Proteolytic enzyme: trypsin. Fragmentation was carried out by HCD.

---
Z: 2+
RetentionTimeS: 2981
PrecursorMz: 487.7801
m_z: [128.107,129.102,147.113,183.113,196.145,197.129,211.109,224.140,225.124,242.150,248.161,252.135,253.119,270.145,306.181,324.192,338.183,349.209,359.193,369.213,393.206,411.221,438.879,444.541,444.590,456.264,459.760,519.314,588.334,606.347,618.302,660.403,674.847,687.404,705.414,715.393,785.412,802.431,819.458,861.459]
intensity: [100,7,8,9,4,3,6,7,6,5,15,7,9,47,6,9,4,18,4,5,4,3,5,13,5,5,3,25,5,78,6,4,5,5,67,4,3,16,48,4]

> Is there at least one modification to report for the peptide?
Yes; acetylation on the N-terminus.

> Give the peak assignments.
128.107 a1; 129.102 y1-H2O; 147.113 y1; 242.150 a2; 248.161 y2; 252.135 b2-H2O; 253.119 b2-NH3; 270.145 b2; 349.209 y3; 359.193 int. SGLT; 369.213 b3; 519.314 y5; 588.334 y6-H2O; 606.347 y6; 687.404 y7-H2O; 705.414 y7; 802.431 y8-NH3; 819.458 y8

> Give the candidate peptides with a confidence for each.
1. [+42.0106]-INVSGLTTK	99%

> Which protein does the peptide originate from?
Aspartate aminotransferase, cytoplasmic (GOT1, P17174), residues 388 to 396.

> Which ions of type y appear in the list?
y1, y2, y3, y5, y6, y7 and y8.

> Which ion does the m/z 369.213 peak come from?
m/z 369.213 is labelled b3, which refers to the first 3 residues (INV), charge 1+.